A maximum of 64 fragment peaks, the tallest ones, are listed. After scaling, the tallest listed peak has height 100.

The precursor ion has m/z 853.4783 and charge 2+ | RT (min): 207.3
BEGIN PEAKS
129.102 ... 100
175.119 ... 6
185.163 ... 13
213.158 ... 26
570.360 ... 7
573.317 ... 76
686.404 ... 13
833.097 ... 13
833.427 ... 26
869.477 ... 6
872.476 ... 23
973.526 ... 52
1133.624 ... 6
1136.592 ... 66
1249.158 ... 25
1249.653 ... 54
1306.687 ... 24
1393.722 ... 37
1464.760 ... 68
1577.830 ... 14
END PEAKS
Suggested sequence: KLASGLYTWLPMGLR
Assignment confidence: secure, 99%
Molecular formula: C80H128N20O19S; Precursor error: +2.1 ppm; From protein: Proline--tRNA ligase (proS, Q88NK2); Position in protein: 34-48; Measured neutral mass: 1704.942 Da; Order not shown by the fragments: P11-L14
Explained peaks: 175.119 (y1); 570.360 (b6); 573.317 (y5); 686.404 (y6); 872.476 (y7); 973.526 (y8); 1133.624 (b10); 1136.592 (y9); 1249.653 (y10); 1306.687 (y11); 1393.722 (y12); 1464.760 (y13); 1577.830 (y14)

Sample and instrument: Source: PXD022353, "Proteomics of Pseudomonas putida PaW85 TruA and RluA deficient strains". The sample analysed here came from Pseudomonas putida KT2440. Conditions of this sample: strain: PaW85 (KT2440 isogenic); material: whole cells; genotype: rluA deletion; medium: M9 glucose + casamino acids; time: mid-log phase. Enzyme used for proteolysis: trypsin. Measurements were performed with LTQ Orbitrap XL as the instrument.